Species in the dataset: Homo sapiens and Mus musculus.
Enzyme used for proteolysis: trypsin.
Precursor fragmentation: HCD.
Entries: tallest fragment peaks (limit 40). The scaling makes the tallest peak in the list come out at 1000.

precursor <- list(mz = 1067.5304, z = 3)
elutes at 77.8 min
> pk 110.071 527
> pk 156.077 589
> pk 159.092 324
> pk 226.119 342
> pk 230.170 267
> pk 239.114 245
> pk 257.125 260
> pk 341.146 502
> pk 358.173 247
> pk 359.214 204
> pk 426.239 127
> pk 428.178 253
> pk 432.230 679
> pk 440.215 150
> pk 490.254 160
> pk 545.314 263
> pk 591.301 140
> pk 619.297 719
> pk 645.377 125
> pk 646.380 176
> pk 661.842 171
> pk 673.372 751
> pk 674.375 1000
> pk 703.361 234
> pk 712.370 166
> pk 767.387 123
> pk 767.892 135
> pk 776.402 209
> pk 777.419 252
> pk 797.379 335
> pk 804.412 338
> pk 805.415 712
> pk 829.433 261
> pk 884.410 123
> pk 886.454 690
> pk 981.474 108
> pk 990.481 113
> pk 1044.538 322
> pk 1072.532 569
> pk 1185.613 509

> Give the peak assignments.
immonium H (110.071); y1 (156.077); immonium W (159.092); internal QP (226.119); intact tag (230.170); y2-18 (239.114); y2 (257.125); internal PNE (341.146); y3 (358.173); b1 (359.214); internal PNES (428.178); internal PQDV (440.215); b2 (490.254); a3 (591.301); b3 (619.297); b9^2+ (661.842); b10-18^2+ (703.361); b10^2+ (712.370); b11-18^2+ (767.387); b11-18^2+ iso1 (767.892); b11^2+ (776.402); y7 (797.379); b5 (829.433); y8 (884.410); b6 (886.454); b15-17^2+ (981.474); a7 (1044.538); b7 (1072.532); b8 (1185.613)

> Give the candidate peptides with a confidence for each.
(+229.16)-EMEPLGWIHTQPNESPQLSPQDVTTH
Conf.: 0.90

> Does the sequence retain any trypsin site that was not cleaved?
Missed cleavages: none.

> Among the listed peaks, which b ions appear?
b1, b2, b3, b5, b6, b7, b8, b9, b10 and b11.